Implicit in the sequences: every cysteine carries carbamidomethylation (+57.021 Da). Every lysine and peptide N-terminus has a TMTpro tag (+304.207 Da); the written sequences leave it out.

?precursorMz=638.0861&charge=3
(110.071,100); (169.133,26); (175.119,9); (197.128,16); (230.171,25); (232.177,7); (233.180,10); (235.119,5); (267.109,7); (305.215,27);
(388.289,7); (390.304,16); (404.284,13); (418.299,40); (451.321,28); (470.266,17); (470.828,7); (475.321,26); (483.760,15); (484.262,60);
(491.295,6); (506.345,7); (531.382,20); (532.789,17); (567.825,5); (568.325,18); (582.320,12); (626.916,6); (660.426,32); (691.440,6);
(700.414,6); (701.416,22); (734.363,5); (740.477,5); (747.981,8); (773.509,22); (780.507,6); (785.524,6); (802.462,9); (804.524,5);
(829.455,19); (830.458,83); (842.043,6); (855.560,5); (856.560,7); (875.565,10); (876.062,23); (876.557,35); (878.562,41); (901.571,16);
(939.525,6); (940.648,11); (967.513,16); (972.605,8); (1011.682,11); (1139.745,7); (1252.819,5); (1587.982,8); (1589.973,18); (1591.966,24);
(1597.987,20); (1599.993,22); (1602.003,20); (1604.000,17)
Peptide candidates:
* LIELQAGKK (confidence 0.99)
Formula: C69[13C]21H157N15[15N]6O22 | Calculated mass: 1911.2339 Da | Share of listed intensity explained: 25% | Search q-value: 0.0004 | Organism: Homo sapiens | Observed mass: 1911.236 Da
Interpreted peaks:
m/z 418.299: b1
m/z 660.426: b3
m/z 451.321: y1
m/z 305.215: intact tag
m/z 773.509: b4
m/z 531.382: b2
m/z 390.304: a1
m/z 901.571: b5
m/z 940.648: y3
m/z 1011.682: y4
m/z 747.981: y8^2
m/z 972.605: b6
m/z 1139.745: y5
m/z 470.828: y3^2
m/z 506.345: y4^2
m/z 626.916: y6^2
m/z 691.440: y7^2
m/z 1252.819: y6

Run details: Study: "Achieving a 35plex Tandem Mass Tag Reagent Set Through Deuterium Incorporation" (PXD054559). The sample under study is from Homo sapiens. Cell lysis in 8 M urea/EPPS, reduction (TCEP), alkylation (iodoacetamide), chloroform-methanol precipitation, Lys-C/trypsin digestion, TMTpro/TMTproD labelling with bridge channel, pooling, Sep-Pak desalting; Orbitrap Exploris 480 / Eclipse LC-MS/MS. Digestion was done with trypsin. The method of fragmentation was HCD.